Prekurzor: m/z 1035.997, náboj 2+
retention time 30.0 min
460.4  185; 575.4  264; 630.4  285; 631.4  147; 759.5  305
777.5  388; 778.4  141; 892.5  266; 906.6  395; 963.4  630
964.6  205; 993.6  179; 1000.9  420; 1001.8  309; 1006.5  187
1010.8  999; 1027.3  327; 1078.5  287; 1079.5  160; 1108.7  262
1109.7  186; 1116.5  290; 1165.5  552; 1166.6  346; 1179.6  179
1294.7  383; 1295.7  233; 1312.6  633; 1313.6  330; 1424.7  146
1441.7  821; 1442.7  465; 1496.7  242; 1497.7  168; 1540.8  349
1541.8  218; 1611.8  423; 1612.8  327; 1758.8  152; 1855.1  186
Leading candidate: KALFAVEFSDADSDDEIAK
Estimated probability: 99%
PTMs: none; Monoisotopic mass: 2069.9793 Da; Explained intensity: 82%; Backbone bonds with an ion: 11 of 18; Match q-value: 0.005; Measured neutral mass: 2069.979 Da; Specificity: one end was not made by the enzyme
Peak identities: 460.4 -> y4 or b4; 575.4 -> y5; 630.4 -> b6; 631.4 -> b6 M+1; 759.5 -> b7; 777.5 -> y7; 778.4 -> y7 M+1; 892.5 -> y8; 906.6 -> b8; 963.4 -> y9; 964.6 -> y9 M+1; 993.6 -> b9; 1027.3 -> precursor-H2O²⁺; 1078.5 -> y10; 1079.5 -> y10 M+1; 1108.7 -> b10; 1109.7 -> b10 M+1; 1165.5 -> y11; 1166.6 -> y11 M+1; 1179.6 -> b11; 1294.7 -> b12; 1295.7 -> b12 M+1; 1312.6 -> y12; 1313.6 -> y12 M+1; 1424.7 -> y13-NH3; 1441.7 -> y13; 1442.7 -> y13 M+1; 1496.7 -> b14; 1497.7 -> b14 M+1; 1540.8 -> y14; 1541.8 -> y14 M+1; 1611.8 -> y15; 1612.8 -> y15 M+1; 1758.8 -> y16

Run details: Organism of origin: Eubacterium limosum. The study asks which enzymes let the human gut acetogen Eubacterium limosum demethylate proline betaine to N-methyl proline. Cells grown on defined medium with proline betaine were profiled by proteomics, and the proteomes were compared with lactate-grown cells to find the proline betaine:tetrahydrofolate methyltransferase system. Recorded for this sample: strain: ATCC 8486; material: cells; medium: defined medium with 50 mM proline betaine; treatment: growth substrate proline betaine. Digestion of the proteins employed trypsin. Spectra from Orbitrap Fusion. MS2 resolution: low (0.5 m/z tolerance).